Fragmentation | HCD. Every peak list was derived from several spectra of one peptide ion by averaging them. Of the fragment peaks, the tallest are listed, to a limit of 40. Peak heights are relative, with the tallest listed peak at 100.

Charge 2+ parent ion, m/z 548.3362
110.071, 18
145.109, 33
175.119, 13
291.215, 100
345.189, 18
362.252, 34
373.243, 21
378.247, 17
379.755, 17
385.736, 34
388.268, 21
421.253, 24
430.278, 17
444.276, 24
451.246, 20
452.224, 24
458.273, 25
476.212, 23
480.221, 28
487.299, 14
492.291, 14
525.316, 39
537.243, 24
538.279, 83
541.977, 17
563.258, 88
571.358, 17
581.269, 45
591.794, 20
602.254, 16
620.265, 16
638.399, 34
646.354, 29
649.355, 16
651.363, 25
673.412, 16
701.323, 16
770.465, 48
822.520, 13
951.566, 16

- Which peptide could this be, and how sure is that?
  1) (+144.10)-EAILYAK(+144.10) (firm, 99%)

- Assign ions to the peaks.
  291.22 -> y1+, 362.25 -> y2+, 525.32 -> y3+, 638.40 -> y4+, 822.52 -> y6+, 345.19 -> b2+, 458.27 -> b3+, 571.36 -> b4+, 430.28 -> a3+, 145.11 -> intact tag

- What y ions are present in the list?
  y1, y2, y3, y4 and y6.

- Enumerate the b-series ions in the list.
  b2, b3 and b4.

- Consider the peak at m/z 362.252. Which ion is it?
  The peak at m/z 362.252 belongs to y2+, i.e. the last 2 residues (AK), charge 1+.